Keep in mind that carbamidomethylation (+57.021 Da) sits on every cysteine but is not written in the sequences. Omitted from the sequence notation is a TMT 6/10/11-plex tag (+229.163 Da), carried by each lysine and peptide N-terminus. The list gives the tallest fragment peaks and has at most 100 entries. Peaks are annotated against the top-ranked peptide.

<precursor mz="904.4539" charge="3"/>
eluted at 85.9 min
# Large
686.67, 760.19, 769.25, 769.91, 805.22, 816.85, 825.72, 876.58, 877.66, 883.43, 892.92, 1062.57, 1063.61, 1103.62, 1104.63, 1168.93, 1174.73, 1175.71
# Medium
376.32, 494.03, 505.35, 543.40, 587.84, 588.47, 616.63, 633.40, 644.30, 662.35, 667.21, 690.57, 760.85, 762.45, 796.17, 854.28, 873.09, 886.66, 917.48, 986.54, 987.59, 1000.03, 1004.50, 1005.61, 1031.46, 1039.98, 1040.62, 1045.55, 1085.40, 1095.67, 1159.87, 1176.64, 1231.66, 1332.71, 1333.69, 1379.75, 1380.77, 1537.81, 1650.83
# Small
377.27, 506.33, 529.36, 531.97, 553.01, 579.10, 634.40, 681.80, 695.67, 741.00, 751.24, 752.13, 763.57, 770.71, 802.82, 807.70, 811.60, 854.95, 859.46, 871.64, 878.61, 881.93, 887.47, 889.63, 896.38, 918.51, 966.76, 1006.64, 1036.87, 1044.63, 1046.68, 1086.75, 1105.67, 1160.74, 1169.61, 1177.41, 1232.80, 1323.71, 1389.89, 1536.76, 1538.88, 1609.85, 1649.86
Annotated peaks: 376.32 (y1 +K), 505.35 (y2 +E), 633.40 (y3 +Q), 762.45 (y4 +E), 876.58 (y5 +N), 1005.61 (y6 +E), 1062.57 (y7 +G), 531.97 (y7++), 1175.71 (y8 +I), 1379.75 (y10 +GM[Oxidation]), 690.57 (y10++), 741.00 (y11++ +T), 1537.81 (y12 +G), 805.22 (y13++ +A), 529.36 (b3 +VSI), 644.30 (b4 +D), 917.48 (b7 +GSE), 1004.50 (b8 +S), 1103.62 (b9 +V), 1174.73 (b10 +A), 1231.66 (b11 +G), 616.63 (b11++), 1332.71 (b12 +T), 667.21 (b12++), 1389.89 (b13 +G), 695.67 (b13++), 1536.76 (b14 +M[Oxidation]), 1649.86 (b15 +I), 825.72 (b15++), 1039.98 (b19++), 1168.93 (b21++ +QE), 859.46 (y5-NH3), 1044.63 (y7-H2O), 1045.55 (y7-NH3), 986.54 (b8-H2O), 686.67 (b13-H2O++), 760.19 (b14-H2O++), 966.76 (b18-H2O++), 769.25 (b14++ or y12++), 854.28 (b16++ or y14++), 377.27 (y1 iso1), 506.33 (y2 iso1), 634.40 (y3 iso1), 763.57 (y4 iso1), 1006.64 (y6 iso1), 1046.68 (y7-NH3 iso1), 1063.61 (y7 iso1), 1104.63 (b9 iso1), 1176.64 (y8 iso1), 1232.80 (b11 iso1), 1380.77 (y10 iso1), 1538.88 (y12 iso1)
Top hit: VSIDGSESVAGTGM[Oxidation]IGENEQEK
Confidence: confident
Mods: oxidation on M14; Precursor error: +0.9 ppm; Intensity explained: 62%; Bonds covered: 17 of 21; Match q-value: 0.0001; Protein's organism: Homo sapiens

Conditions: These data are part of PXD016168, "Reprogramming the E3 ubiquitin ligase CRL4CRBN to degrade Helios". Sample origin: Homo sapiens. Sample conditions: run type: fraction series; strain: Jurkat; material: cells; health: T-cell acute lymphoblastic leukemia cell line; time: 4 hours; tmt channels: vehicle (DMSO) x3, ALV1 1 µM, ALV2 1 µM; fraction: 12. The proteins were cleaved with trypsin. The peptide ions were fragmented by CID; the mass spectrometer was Orbitrap Fusion Lumos. Expect fragment mass errors of up to 0.5 m/z.